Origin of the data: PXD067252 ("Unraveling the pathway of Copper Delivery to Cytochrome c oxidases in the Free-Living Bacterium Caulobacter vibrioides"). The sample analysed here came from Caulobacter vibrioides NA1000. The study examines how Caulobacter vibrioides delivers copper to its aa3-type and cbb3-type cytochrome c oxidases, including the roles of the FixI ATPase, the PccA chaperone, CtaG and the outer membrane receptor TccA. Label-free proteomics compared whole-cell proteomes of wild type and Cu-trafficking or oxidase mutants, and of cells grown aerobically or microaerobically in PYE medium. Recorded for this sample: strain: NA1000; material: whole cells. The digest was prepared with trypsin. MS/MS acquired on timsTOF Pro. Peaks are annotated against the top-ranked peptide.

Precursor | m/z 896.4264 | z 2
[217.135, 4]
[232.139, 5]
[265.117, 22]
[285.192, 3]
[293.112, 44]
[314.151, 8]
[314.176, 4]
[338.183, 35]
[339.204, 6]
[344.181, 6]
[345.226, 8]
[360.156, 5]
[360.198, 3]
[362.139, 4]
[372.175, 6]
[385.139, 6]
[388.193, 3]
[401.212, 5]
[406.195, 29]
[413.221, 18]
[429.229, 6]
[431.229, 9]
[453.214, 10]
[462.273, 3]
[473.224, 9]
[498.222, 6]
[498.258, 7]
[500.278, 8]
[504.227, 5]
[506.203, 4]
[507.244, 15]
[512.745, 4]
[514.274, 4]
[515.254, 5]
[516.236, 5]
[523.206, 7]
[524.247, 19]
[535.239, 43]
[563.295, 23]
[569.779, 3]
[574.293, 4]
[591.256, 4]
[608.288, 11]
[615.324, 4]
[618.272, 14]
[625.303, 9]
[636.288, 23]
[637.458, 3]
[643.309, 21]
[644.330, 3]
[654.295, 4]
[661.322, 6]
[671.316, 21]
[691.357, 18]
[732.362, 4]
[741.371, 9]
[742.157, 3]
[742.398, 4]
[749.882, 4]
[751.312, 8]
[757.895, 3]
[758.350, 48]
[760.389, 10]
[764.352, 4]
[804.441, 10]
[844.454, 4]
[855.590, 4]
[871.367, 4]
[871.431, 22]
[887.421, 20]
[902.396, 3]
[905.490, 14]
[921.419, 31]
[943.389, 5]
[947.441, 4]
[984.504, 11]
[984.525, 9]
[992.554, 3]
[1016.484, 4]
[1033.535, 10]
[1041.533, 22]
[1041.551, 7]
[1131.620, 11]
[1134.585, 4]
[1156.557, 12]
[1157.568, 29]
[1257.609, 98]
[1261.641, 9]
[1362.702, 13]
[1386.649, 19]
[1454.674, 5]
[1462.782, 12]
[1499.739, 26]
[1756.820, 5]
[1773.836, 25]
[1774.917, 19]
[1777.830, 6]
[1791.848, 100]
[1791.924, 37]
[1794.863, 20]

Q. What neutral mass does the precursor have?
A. The calculation (m/z − 1.00728) × 2 returns 1790.838 Da.

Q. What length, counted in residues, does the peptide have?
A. The peptide has 15 residues.

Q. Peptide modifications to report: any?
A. Yes, list deamidation on N6.

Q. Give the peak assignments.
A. 265.12 a2; 293.11 b2; 338.18 y2; 344.18 int(LET); 372.18 int(ELE); 388.19 b3-H2O; 406.20 b3; 453.21 y3; 473.22 int(ELET); 507.24 a4; 524.25 y4; 535.24 b4; 569.78 y10-H2O 2+; 618.27 b5-H2O; 636.29 b5; 654.30 y5-NH3; 671.32 y5; 741.37 y13-H2O 2+; 751.31 b6; 758.35 y6; 871.43 y7; 887.42 p-H2O 2+; 921.42 b8; 984.53 y8; 1016.48 b9-H2O; 1041.53 y9; 1156.56 y10; 1257.61 y11; 1386.65 y12; 1454.67 b13; 1499.74 y13; 1791.85 p

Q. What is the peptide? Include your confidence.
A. YELETN[+0.9840]GLLSFADYR, probability 0.99